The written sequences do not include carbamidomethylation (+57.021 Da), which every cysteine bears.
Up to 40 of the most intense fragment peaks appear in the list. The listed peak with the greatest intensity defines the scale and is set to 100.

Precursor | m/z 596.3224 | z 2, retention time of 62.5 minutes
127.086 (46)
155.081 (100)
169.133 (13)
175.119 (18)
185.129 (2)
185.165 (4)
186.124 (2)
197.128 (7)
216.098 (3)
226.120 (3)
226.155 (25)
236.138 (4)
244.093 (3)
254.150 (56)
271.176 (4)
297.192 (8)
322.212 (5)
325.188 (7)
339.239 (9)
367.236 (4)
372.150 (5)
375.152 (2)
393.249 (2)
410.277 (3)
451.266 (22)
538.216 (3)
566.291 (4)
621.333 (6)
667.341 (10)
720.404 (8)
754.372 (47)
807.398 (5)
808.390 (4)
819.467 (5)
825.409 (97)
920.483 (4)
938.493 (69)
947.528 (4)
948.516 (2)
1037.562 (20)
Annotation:
m/z 175.119: y1
m/z 451.266: y3
m/z 566.291: y4
m/z 667.341: y5
m/z 754.372: y6
m/z 825.409: y7
m/z 938.493: y8
m/z 1037.562: y9
m/z 155.081: b2
m/z 254.150: b3
m/z 367.236: b4
m/z 271.176: y2-NH3
m/z 807.398: y7-H2O
m/z 808.390: y7-NH3
m/z 920.483: y8-H2O
m/z 236.138: b3-H2O
m/z 127.086: a2
m/z 226.155: a3
m/z 339.239: a4
m/z 169.133: internal-PV-CO
m/z 185.129: internal-IA
m/z 197.128: internal-PV
m/z 375.152: internal-ASTD
Proposed sequence: GPVIASTDYIR, probability 0.99
Modifications: none | Monoisotopic mass: 1190.6295 Da | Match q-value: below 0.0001 | Protein's organism: Cupriavidus metallidurans | Stretches of unproven order: G1-P2, Y9-I10
Probably mixed in: NEQVVFEVAR/2 at m/z 595.81, with b2 244.093, b3 372.150, y5 621.333, y6 720.404, y7 819.467, y8 947.528

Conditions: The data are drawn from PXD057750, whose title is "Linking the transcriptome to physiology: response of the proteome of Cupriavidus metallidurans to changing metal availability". The sample analysed here came from Cupriavidus metallidurans CH34. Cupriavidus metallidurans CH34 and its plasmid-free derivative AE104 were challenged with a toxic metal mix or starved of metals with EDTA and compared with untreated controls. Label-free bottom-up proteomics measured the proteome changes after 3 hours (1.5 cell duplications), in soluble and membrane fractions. Sample conditions: medium: Tris-buffered mineral salt medium with sodium gluconate. Digestion was done with trypsin. The measurements used Orbitrap Exploris 480 as the mass spectrometer and HCD for fragmentation.